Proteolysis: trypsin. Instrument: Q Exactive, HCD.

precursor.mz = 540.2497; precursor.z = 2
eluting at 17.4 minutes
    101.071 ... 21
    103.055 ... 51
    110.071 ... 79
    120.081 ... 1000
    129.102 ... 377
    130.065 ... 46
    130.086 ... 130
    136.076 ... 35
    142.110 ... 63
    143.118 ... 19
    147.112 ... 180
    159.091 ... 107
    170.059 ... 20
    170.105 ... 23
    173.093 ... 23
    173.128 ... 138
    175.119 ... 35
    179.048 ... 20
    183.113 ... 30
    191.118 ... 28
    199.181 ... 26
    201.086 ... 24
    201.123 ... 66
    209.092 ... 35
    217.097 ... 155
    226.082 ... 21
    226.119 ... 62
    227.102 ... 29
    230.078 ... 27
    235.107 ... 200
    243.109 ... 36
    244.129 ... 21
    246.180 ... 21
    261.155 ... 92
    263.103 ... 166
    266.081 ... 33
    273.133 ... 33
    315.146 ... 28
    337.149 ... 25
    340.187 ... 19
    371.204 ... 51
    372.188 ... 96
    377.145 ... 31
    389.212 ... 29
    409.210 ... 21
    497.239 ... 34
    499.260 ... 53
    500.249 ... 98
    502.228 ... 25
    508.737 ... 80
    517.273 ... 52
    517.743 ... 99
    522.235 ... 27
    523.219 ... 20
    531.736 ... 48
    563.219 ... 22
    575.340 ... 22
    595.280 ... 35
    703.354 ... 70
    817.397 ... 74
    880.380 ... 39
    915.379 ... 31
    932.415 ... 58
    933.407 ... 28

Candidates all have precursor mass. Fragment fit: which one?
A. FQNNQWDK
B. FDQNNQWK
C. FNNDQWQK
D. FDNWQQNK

Choice D (FDNWQQNK). Series b and y, matched ions: 2 for A, 4 for B, 2 for C and 10 for D.

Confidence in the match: confident
Peaks accounted for: 147.112 y1; 261.155 y2; 389.212 y3; 517.273 y4; 703.354 y5; 817.397 y6; 932.415 y7; 263.103 b2; 377.145 b3; 563.219 b4; 129.102 y1-18; 130.086 y1-17; 244.129 y2-17; 371.204 y3-18; 372.188 y3-17; 499.260 y4-18; 500.249 y4-17; 915.379 b7-18; 235.107 a2; 531.736 precursor-17^2; 230.078 internal DN; 243.109 internal QN; 315.146 internal WQ; 101.071 imm Q; 120.081 imm F; 159.091 imm W